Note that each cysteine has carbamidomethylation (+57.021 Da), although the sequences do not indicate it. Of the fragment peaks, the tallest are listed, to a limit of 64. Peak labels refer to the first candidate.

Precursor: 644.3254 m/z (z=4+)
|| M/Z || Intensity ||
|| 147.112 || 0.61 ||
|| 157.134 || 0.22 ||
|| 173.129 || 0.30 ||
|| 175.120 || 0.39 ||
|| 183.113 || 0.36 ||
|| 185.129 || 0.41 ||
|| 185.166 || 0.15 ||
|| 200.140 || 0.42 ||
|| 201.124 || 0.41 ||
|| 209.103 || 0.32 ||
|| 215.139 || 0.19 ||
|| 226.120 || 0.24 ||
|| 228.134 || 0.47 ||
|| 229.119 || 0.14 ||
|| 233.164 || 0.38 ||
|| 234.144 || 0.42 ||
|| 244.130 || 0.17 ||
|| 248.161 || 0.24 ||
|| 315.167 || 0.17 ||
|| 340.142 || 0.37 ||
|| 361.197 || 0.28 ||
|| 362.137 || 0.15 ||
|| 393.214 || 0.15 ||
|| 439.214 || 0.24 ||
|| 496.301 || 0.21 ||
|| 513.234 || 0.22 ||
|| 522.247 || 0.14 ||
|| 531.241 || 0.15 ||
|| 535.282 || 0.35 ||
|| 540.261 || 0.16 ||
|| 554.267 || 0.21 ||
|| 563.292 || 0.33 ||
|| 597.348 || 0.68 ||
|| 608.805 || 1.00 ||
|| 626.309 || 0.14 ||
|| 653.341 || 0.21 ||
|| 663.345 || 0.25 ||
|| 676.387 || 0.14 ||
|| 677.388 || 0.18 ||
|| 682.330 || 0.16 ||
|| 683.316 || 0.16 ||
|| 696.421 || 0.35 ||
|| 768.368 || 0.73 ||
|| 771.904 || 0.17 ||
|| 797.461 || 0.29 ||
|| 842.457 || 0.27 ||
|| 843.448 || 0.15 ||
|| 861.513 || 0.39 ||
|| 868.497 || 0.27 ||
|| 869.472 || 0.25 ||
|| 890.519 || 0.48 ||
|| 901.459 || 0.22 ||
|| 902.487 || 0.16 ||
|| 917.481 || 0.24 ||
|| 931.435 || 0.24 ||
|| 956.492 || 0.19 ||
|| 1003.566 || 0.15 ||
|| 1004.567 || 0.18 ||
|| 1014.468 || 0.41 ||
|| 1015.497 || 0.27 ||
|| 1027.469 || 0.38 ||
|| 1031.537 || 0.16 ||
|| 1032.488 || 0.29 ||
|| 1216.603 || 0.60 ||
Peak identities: 147.112 is y_1; 209.103 is b_2; 226.120 is int PGA; 234.144 is y_2; 340.142 is b_3; 439.214 is b_4; 522.247 is b_5-H2O; 535.282 is y_5; 540.261 is b_5; 554.267 is int PGAGRD; 608.805 is y_13++; 653.341 is b_6; 663.345 is y_7; 768.368 is b_7; 771.904 is y_16++; 931.435 is b_8; 1014.468 is b_9-H2O; 1032.488 is b_9; 1216.603 is y_13
Top hit: AHMVTLDYTVQVPGAGRDGAPGFSK
How sure: 0.99
Modified residues: none
Molecular formula: C113H176N32O35S
Mass error: +1.1 ppm
Cleavages seen: 13 of 24
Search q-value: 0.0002
Protein's organism: Rattus norvegicus
Precursor neutral mass: 2573.272 Da
Order taken from the database: A1-H2, V10-V12, P13-D18, G19-A20, P21-F23

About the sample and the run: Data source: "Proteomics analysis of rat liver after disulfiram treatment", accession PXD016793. The sample under study is from Rattus norvegicus. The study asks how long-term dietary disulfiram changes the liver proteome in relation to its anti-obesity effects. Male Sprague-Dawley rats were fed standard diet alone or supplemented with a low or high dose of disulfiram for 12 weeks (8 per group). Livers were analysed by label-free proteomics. Recorded for this sample: strain: Sprague-Dawley; material: liver; treatment: none (standard diet alone); dose: 0 mg/kg body weight; medium: standard diet; time: 12 weeks. Enzymatic digestion was performed using trypsin. Instrument: Q Exactive; fragmentation: HCD.